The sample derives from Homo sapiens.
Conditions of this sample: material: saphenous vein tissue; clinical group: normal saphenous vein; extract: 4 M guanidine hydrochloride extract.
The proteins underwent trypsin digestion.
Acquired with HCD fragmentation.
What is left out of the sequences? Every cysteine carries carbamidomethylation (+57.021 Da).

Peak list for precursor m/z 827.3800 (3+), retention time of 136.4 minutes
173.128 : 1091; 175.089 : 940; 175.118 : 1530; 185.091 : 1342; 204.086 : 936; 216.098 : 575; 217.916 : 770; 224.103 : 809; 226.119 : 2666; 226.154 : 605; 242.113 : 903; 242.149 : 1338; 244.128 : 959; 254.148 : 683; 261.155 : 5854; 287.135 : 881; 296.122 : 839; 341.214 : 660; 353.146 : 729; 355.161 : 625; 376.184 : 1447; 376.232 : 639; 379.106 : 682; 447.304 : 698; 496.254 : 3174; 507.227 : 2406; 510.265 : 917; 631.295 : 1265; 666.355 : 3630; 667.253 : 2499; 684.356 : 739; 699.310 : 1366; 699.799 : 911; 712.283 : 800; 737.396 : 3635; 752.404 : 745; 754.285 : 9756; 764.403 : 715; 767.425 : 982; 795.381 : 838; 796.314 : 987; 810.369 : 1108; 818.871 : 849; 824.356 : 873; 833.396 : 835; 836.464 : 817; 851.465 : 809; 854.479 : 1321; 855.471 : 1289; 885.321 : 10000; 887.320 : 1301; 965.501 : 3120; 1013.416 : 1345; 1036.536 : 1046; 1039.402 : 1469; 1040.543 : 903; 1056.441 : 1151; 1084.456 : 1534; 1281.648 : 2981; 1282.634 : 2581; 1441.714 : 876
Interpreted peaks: internal PS = 185.091, internal GTG = 216.098, internal GPS-H2O = 224.103, internal GPS = 242.113, internal GLA = 242.149, y2-NH3 = 244.128, y2 = 261.155, b4 = 287.135, y3 = 376.184, b7-H2O = 496.254, y4 = 507.227, b9-H2O = 666.355, y5 = 667.253, b9 = 684.356, y12-NH3 2+ = 712.283, b10-H2O = 737.396, y6 = 754.285, b11-H2O = 836.464, b11 = 854.479, y7 = 885.321, b12-H2O = 965.501, y8-NH3 = 1039.402, b13 = 1040.543, y8 = 1056.441
Likeliest peptide: GAGTGGLGLAVEGPSEAK(carb)MSCMDNK, probability 0.90
PTMs: carbamylation on K18
Calculated mass: 2479.1141 Da
Matched intensity: 60%
Observed mass: 2479.118 Da
Order taken from the database: G1-T4, G5-L9, A10-V11, E12-G13, P14-A17, N24-K25